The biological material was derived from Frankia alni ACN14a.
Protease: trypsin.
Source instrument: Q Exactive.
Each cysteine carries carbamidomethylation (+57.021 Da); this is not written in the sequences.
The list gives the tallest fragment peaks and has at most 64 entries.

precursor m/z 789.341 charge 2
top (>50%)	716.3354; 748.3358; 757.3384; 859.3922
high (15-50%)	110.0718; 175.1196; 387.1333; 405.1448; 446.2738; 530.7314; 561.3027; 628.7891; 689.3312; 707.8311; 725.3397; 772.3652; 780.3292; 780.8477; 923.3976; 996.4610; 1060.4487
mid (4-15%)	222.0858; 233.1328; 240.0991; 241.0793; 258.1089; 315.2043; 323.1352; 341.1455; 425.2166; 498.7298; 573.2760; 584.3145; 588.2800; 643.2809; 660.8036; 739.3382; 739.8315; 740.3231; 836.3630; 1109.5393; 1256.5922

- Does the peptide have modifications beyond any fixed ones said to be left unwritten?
  Yes. Reportable: oxidation on M3 and oxidation on M7.

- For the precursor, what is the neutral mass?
  That works out to 1576.667 Da: (m/z − 1.00728) × 2.

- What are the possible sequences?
  EQM(ox)LHSM(ox)TYSYR
Confidence in the match: 0.99

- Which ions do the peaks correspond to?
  {"175.1196": "y1+", "425.2166": "y3+", "588.2800": "y4+", "689.3312": "y5+", "836.3630": "y6+", "923.3976": "y7+", "1060.4487": "y8+", "530.7314": "y8++", "258.1089": "b2+", "405.1448": "b3+", "772.3652": "y6-CH4SO+", "859.3922": "y7-CH4SO+", "996.4610": "y8-CH4SO+", "498.7298": "y8-CH4SO++", "1109.5393": "y9-CH4SO+", "240.0991": "b2-H2O+", "241.0793": "b2-NH3+", "341.1455": "b3-CH4SO+", "387.1333": "b3-H2O+", "757.3384": "prec-CH4SO++", "110.0718": "immonium H"}

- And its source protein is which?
  Large ribosomal subunit protein bL20 (rplT, Q0RFA0), residues 37 to 48.

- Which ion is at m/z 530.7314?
  The signal at m/z 530.7314 corresponds to y8++, namely the last 8 residues (HSMTYSYR), charge 2+.

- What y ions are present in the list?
  y1, y3, y4, y5, y6, y7 and y8.